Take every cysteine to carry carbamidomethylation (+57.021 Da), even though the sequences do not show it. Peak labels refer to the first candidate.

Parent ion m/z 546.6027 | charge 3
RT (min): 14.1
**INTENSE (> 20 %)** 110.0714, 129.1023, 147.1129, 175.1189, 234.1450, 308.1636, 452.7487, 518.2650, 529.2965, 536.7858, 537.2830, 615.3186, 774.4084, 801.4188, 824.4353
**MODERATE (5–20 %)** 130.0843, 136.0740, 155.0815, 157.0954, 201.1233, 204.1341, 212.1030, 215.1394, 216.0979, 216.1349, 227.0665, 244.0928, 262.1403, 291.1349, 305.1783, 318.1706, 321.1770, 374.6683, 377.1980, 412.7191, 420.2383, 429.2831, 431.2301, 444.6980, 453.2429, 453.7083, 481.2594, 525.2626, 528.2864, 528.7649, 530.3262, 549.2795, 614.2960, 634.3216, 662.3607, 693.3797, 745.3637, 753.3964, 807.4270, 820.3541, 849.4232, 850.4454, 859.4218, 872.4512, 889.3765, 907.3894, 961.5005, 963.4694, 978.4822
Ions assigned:
y1	175.1189
y4	431.2301
y5	518.2650
y6	615.3186
y6^2	308.1636
y8	801.4188
y9	872.4512
b2	244.0928
b2-NH3	227.0665
b7-H2O^2	374.6683
b8-NH3	820.3541
b9-NH3	907.3894
b9-H2O^2	453.7083
a2	216.0979
imm. H	110.0714
Leading candidate: QDQGSLHASVPSAQGR
Probability correct: 90%
Modified residues: none; Chemical formula: C66H108N24O25; Matched intensity: 32%; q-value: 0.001; Source protein: Cornulin (CRNN, A0A3Q1M0A1); Taxon: Bos taurus

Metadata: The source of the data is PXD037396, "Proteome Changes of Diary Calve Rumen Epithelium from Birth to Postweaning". Sample origin: Bos taurus. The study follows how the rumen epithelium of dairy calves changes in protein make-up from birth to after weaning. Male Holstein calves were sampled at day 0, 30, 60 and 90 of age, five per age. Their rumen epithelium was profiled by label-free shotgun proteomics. The sample: strain: Holstein; material: rumen epithelium. Proteolytic enzyme: trypsin. The peptide ions were fragmented by HCD; the mass spectrometer was Q Exactive HF.